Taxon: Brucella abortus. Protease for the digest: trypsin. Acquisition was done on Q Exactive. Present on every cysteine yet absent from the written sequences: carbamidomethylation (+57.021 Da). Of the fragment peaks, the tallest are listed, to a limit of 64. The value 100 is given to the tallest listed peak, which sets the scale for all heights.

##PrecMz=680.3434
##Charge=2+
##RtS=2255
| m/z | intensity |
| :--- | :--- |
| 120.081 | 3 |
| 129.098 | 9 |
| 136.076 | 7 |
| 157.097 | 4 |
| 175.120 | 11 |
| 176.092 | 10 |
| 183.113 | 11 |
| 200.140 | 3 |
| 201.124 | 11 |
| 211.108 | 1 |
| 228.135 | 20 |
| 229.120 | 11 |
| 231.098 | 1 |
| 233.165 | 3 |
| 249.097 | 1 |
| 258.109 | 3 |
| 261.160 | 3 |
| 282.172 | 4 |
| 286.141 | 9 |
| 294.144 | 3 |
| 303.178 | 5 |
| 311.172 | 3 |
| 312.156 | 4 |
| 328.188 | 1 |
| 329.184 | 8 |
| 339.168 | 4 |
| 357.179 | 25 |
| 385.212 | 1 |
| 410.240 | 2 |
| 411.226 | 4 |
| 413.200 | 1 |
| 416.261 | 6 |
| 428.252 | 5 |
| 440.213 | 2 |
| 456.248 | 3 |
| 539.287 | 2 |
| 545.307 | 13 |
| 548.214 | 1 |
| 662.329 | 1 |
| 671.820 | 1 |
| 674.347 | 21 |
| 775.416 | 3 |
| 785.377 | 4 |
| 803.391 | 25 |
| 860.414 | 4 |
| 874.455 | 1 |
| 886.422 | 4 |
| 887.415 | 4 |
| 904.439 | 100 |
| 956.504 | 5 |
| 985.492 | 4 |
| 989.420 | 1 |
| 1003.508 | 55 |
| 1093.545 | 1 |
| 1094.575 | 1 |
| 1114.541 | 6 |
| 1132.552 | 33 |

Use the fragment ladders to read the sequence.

The precursor m/z of 680.3434 at charge 2+ translates to a neutral mass of 1358.672 Da.

y series (read from the C-terminus; start 19.018, water plus a proton):
y1 175.120: +156.102 = R
y2 303.178: +128.058 = Q
y3 416.261: +113.083 = L/I
y4 545.307: +129.046 = E
y5 674.347: +129.040 = E
y6 803.391: +129.044 = E
y7 904.439: +101.048 = T
y8 1003.508: +99.069 = V
y9 1132.552: +129.044 = E
The whole peptide (MH+) lies 227.13 above the last y ion, matching a gap that may be A + R, or L/I + N, or Q + V (this step gives no order)

Starting from a proton (1.007), the b series reads from the N-terminus:
b 228.135: +227.128 = a gap that may be A + R, or L/I + N, or Q + V (this step gives no order)
b 357.179: +129.044 = E
b 456.248: +99.069 = V

Partial sequence: [227.128 Da]EVTEEELQR. L stands for leucine or isoleucine, which have the same mass.

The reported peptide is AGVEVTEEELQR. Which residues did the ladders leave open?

- AGV: calculated 227.127, observed 227.128
The whole peptide comes to 1358.668 Da, against 1358.672 measured.

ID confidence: firm, 99%
Peak annotations:
y1 +R	175.120
y2 +Q	303.178
y3 +L	416.261
y4 +E	545.307
y5 +E	674.347
y6 +E	803.391
y7 +T	904.439
y8 +V	1003.508
y9 +E	1132.552
b3 +AGV	228.135
b4 +E	357.179
b5 +V	456.248
y6-H2O	785.377
y7-H2O	886.422
y7-NH3	887.415
y8-H2O	985.492
y9-H2O	1114.541
b4-H2O	339.168
b6-H2O	539.287
a3	200.140
a4	329.184
a5	428.252
GV internal	157.097
VT-H2O internal	183.113
VT internal	201.124
VE-H2O internal	211.108
VE internal	229.120
TE internal	231.098
GVE internal	286.141
VEV internal	328.188
GVEV internal	385.212